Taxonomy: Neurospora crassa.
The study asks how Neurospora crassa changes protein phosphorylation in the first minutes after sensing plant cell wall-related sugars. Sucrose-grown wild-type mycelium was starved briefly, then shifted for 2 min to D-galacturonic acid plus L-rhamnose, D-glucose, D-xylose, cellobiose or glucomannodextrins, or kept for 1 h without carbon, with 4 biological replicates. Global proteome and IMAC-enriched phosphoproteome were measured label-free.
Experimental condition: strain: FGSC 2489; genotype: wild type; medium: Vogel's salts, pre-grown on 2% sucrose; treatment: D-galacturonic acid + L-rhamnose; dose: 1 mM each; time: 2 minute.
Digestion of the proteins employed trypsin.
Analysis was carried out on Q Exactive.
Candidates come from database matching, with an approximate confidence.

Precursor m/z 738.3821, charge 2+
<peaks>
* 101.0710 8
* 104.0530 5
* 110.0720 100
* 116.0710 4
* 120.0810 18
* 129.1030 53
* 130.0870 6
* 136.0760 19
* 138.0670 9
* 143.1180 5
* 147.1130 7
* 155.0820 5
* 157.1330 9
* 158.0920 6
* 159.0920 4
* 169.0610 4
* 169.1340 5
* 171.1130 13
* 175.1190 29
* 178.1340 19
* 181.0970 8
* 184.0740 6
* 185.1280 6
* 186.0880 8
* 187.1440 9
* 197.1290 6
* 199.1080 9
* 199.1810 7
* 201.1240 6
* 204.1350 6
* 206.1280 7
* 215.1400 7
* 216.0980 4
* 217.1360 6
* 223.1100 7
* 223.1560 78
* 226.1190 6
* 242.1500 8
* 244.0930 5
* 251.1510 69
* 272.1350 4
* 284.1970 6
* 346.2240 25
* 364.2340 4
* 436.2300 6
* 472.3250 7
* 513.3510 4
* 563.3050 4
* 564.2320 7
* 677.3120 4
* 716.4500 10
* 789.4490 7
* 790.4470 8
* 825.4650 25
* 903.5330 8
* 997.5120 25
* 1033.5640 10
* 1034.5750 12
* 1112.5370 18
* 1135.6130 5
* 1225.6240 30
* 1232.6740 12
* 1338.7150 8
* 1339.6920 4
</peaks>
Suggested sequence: HLIDGDYIIFNR
Reliability: 0.99
Other contenders: -
PTMs: none; Molecular formula: C68H102N18O19; Calculated monoisotopic mass: 1474.7569 Da; Backbone bonds with an ion: 7 of 11; Source protein: DNA-directed RNA polymerase subunit (NCU02103, Q7SDN0); Protein positions: 449-460; Residues the ladder does not order: G5-D6, Y7-I9, F10-N11
Fragment ions: imm(H) (110.0720) | imm(F) (120.0810) | imm(Y) (136.0760) | y1-17 (158.0920) | y1 (175.1190) | a2 (223.1560) | b2 (251.1510) | y2-17 (272.1350) | b3-18 (346.2240) | b3 (364.2340) | y3 (436.2300) | y6 (825.4650) | y8 (997.5120) | y9 (1112.5370) | y10 (1225.6240) | y11 (1338.7150)